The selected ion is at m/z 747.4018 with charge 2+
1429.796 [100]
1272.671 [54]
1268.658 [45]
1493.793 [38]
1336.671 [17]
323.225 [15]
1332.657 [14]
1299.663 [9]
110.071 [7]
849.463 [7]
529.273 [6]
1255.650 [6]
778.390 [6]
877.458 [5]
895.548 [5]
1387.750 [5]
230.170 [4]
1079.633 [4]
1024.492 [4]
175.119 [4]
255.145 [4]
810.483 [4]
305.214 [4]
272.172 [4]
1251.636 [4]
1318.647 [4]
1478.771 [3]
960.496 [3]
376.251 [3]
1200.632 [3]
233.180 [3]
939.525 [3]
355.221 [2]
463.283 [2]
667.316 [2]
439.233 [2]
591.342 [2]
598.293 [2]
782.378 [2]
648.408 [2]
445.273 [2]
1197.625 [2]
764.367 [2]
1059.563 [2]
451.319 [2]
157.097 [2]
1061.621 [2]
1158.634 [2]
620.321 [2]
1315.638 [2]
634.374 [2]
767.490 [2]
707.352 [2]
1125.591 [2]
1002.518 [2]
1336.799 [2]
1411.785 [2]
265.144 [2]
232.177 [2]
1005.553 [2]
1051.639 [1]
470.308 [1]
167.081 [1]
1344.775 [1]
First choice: (tmtpro)-GEESAVM(ox)VVPR
Probability correct: 0.90
Other candidates: none found
PTMs: a TMTpro tag on the N-terminus and oxidation on M7
Theoretical neutral mass: 1492.7880 Da
Precursor mass error: +0.7 ppm
Intensity explained: 21%
Observed mass: 1492.789 Da
Fragment annotation: 175.119 = y1; 272.172 = y2; 470.308 = y4; 620.321 = b3; 707.352 = b4; 778.390 = b5; 877.458 = b6; 1024.492 = b7; 255.145 = y2-NH3; 810.483 = y8-CH4SO; 939.525 = y9-CH4SO; 960.496 = b7-CH4SO; 1059.563 = b8-CH4SO; 1158.634 = b9-CH4SO; 463.283 = a2; 849.463 = a6; 1493.793 = precursor; 305.214 = cleaved tag

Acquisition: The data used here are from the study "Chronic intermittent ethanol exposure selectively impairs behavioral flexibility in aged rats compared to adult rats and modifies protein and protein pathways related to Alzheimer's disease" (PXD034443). Biological source: Rattus norvegicus. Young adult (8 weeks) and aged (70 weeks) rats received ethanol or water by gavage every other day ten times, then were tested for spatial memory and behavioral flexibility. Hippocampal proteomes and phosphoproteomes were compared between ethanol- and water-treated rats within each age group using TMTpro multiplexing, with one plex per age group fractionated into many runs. The sample: material: hippocampus; time: aged (70 weeks old at start); tmt mix: ethanol gavage and water gavage rats; fraction: 13. Cleavage enzyme: trypsin. The instrument used was Q Exactive HF.